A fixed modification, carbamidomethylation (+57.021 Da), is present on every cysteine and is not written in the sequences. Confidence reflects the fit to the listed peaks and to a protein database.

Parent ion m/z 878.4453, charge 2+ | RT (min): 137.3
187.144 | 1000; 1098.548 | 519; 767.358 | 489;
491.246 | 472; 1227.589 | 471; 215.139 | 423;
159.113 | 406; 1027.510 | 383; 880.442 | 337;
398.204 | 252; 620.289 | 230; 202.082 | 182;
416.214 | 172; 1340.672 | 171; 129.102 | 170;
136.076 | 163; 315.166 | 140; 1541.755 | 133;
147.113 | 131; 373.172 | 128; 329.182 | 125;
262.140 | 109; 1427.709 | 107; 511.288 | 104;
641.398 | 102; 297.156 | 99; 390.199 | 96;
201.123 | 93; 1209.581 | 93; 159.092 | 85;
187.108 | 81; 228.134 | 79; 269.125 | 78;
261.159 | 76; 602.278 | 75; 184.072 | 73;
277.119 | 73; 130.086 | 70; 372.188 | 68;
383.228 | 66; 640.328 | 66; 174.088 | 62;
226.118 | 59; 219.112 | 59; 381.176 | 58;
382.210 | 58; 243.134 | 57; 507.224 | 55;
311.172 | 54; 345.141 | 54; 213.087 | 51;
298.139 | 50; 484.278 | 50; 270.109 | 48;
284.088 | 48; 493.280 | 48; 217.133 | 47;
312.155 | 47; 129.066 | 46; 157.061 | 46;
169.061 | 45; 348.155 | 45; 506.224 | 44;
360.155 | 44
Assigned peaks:
mz,ion
147.113,y1 +K
262.140,y2 +D
390.199,y3 +Q
491.246,y4 +T
620.289,y5 +E
767.358,y6 +F
880.442,y7 +I
1027.510,y8 +F
1098.548,y9 +A
1227.589,y10 +E
1340.672,y11 +L
1427.709,y12 +S
1541.755,y13 +N
215.139,b2 +TL
329.182,b3 +N
416.214,b4 +S
129.102,y1-H2O
130.086,y1-NH3
372.188,y3-H2O
373.172,y3-NH3
602.278,y5-H2O
1209.581,y10-H2O
311.172,b3-H2O
312.155,b3-NH3
398.204,b4-H2O
511.288,b5-H2O
640.328,b6-H2O
187.144,a2
174.088,internal NS-CO
184.072,internal NS-H2O
201.123,internal SL
202.082,internal NS
219.112,internal AF
228.134,internal LN
243.134,internal LE
261.159,internal FI
277.119,internal FE
297.156,internal LNS-H2O
315.166,internal LNS
345.141,internal TQD
348.155,internal EAF
506.224,internal FETQ
Best candidate: TLNSLEAFIFETQDK
Assignment confidence: 99%
Molecular formula: C79H122N18O27
Intensity explained: 81%
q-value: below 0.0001
Source protein: Hypoxia up-regulated protein 1 (hyou1, A0A8C4DSY5)
Precursor neutral mass: 1754.876 Da
Order not shown by the fragments: T1-L2

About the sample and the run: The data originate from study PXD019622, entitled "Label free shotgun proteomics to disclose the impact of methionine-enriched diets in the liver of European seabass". Source species: Dicentrarchus labrax. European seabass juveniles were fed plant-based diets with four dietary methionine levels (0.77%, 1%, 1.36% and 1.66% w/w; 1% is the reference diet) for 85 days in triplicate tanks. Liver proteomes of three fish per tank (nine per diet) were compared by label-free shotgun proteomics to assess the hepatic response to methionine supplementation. Conditions of this sample: material: liver; time: 85 days of feeding. For digestion, trypsin was used. MS/MS acquired on Q Exactive.